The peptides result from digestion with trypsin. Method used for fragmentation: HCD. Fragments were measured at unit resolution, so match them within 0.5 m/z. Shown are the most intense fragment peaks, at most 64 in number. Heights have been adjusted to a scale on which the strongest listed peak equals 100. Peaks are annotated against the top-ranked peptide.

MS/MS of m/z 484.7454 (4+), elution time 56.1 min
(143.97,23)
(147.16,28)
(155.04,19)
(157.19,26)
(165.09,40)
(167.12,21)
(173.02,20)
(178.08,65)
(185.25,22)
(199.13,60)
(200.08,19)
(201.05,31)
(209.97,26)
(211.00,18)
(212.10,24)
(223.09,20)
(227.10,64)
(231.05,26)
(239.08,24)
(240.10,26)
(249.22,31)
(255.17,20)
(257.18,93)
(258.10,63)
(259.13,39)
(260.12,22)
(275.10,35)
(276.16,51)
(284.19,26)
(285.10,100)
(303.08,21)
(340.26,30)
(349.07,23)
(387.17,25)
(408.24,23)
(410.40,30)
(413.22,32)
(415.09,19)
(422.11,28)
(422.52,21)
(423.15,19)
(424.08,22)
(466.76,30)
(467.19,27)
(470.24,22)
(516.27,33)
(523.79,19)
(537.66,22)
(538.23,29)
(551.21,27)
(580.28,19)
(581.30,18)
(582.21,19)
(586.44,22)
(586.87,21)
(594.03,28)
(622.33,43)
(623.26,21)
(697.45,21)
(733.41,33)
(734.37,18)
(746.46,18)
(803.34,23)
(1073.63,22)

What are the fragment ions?
147.16 -> y1; 257.18 -> a2 or y2-H2O; 275.10 -> y2; 276.16 -> y4^2; 285.10 -> b2; 422.11 -> y3; 424.08 -> b7^2; 470.24 -> b4; 551.21 -> y4; 582.21 -> b5-NH3; 586.87 -> y10-H2O^2; 594.03 -> b10^2; 622.33 -> y5; 623.26 -> y5+i; 746.46 -> b6

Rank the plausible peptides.
HFGKEFTPELQAEFQK
Confidence: 99%

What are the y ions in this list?
y1, y2, y3, y4 and y5.

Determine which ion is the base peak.
Ion b2 is the peak at m/z 285.10: the first 2 residues (HF), charge 1+.